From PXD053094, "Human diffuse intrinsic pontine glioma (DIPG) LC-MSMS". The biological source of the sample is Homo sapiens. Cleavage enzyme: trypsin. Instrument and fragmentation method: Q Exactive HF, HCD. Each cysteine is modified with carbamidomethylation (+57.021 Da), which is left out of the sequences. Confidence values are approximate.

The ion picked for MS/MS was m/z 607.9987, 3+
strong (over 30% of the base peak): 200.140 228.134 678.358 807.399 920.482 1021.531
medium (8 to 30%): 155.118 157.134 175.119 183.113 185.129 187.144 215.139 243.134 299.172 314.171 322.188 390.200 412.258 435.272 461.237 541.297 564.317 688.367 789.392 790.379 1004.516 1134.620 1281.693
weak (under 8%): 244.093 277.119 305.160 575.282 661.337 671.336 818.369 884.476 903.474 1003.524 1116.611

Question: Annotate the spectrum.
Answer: 175.119 y1 | 322.188 y2 | 435.272 y3 | 564.317 y4 | 678.358 y5 | 807.399 y6 | 920.482 y7 | 1021.531 y8 | 1134.620 y9 | 1281.693 y10 | 228.134 b2 | 299.172 b3 | 412.258 b4 | 541.297 b5 | 688.367 b6 | 305.160 y2-NH3 | 661.337 y5-NH3 | 789.392 y6-H2O | 790.379 y6-NH3 | 1003.524 y8-H2O | 1116.611 y9-H2O | 671.336 b6-NH3 | 200.140 a2 | 157.134 int IA-CO | 185.129 int IA | 187.144 int LT-CO | 215.139 int LT | 243.134 int IE | 244.093 int EN | 277.119 int EF | 314.171 int AIE | 390.200 int IEF | 461.237 int AIEF

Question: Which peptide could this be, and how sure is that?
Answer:
1. NIAIEFLTLENEIFR: 99%